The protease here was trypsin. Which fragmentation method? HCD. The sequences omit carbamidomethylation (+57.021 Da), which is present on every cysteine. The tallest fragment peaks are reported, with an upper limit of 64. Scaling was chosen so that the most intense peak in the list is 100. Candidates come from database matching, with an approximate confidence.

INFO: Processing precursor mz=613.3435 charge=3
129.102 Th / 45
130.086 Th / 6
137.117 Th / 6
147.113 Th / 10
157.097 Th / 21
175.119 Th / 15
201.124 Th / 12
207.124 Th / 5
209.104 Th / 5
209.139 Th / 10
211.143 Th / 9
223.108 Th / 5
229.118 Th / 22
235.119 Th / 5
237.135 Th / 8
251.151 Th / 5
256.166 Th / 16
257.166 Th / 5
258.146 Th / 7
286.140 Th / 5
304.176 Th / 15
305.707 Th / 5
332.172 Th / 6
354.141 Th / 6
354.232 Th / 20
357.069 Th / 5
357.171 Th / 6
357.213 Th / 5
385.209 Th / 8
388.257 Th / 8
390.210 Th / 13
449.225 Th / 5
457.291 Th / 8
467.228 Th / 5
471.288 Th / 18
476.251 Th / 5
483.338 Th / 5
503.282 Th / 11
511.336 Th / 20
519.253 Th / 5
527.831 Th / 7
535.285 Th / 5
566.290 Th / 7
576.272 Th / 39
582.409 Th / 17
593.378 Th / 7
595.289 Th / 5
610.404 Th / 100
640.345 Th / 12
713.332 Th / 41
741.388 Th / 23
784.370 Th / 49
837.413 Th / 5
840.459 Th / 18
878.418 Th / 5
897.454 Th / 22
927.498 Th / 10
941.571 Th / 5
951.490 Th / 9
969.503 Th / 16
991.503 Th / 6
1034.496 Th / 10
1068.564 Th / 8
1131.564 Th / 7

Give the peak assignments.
{"b5": 610.40, "y8": 784.37, "y7": 713.33, "y6": 576.27, "y9": 897.45, "b6^2+": 354.23, "b4": 511.34, "b8^2+": 471.29, "a5": 582.41, "y1": 175.12, "y4": 390.21, "y11^2+": 566.29, "y11": 1131.56, "b5-17": 593.38, "b9^2+": 527.83, "y7^2+": 357.17, "internal PPH": 332.17, "a4": 483.34, "internal HL": 251.15, "b8": 941.57, "internal PH-28": 207.12, "internal PH": 235.12, "b5^2+": 305.71, "y5": 519.25, "internal AH": 209.10}

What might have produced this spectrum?
#1 RQLIVPPHLAHGESGAR (firm)

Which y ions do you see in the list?
y1, y4, y5, y6, y7, y8, y9 and y11.

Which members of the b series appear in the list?
b4, b5, b6, b8 and b9.